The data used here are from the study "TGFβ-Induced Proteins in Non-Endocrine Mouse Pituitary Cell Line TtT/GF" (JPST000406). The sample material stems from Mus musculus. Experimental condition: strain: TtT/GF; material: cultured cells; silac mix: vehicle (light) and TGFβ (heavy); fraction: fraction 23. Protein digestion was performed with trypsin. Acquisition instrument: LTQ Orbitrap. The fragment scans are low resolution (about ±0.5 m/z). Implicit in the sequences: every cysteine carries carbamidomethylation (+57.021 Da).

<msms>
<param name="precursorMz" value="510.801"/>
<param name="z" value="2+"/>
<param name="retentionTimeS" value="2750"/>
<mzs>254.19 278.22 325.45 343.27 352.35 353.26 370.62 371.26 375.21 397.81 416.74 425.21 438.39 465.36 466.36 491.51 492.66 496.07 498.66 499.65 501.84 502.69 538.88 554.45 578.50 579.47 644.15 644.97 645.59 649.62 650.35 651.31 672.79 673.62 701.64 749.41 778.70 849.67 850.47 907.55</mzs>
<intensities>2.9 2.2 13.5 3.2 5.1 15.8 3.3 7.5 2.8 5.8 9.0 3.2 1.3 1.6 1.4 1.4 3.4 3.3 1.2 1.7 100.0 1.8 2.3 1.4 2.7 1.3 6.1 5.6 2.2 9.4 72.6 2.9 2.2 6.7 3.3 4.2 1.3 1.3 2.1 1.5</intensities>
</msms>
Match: LGTVPQFPR[Label:13C(6)] (prob. 0.99)
PTMs: a heavy SILAC label on R9
Chemical formula: C41[13C]6H75N13O12
Monoisotopic mass: 1019.5859 Da
From protein: Basement membrane-specific heparan sulfate proteoglycan core protein (Hspg2, Q05793)
Location: 189-197
Marked peaks:
y2 278.22
y3 425.21
y5 650.35
y5++ 325.45
y6 749.41
y6++ 375.21
y7 850.47
b4 371.26
y7-H2O++ 416.74
b3-H2O 254.19
b4-H2O 353.26
a4 343.27
p-H2O++ 501.84
y5 isotope 651.31